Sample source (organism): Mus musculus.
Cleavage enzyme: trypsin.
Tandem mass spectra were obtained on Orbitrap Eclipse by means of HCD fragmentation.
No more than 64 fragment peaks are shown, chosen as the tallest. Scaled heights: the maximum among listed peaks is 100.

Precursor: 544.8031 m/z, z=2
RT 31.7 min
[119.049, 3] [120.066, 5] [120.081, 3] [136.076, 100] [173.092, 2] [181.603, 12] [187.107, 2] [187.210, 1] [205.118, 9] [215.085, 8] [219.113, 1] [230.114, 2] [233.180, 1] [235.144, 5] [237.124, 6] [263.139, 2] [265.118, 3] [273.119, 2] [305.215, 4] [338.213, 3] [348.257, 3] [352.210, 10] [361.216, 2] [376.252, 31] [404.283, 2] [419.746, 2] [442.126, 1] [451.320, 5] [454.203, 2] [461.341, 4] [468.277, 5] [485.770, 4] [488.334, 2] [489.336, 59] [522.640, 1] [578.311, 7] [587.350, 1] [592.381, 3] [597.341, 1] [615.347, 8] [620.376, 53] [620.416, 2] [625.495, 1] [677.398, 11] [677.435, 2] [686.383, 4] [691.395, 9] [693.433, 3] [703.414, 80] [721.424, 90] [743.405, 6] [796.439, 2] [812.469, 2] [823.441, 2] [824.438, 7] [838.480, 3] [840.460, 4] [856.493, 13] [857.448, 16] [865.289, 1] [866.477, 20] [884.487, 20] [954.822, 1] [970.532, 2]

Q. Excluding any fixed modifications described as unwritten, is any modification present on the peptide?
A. Yes, the peptide is modified: a TMTpro tag on the N-terminus.

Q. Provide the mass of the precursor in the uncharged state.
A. First m/z − 1.00728, then × 2: 1087.592 Da.

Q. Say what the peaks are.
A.
Imm-Y	136.076
y2-H2O	187.107
y2	205.118
int. YV-CO	235.144
int. TY-CO	237.124
int. YV	263.139
int. TY	265.118
intact tag	305.215
a1	348.257
b1	376.252
a2	461.341
b2	489.336
a3	592.381
b3	620.376
a4	693.433
b4-H2O	703.414
b4	721.424
a5	856.493
b5-H2O	866.477
b5	884.487

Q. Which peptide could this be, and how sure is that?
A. {"(tmtpro)-AIMTYVS": 0.90}

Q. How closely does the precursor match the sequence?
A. The error is +0.8 ppm, given a calculated m/z of 544.8027.

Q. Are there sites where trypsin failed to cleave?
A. None.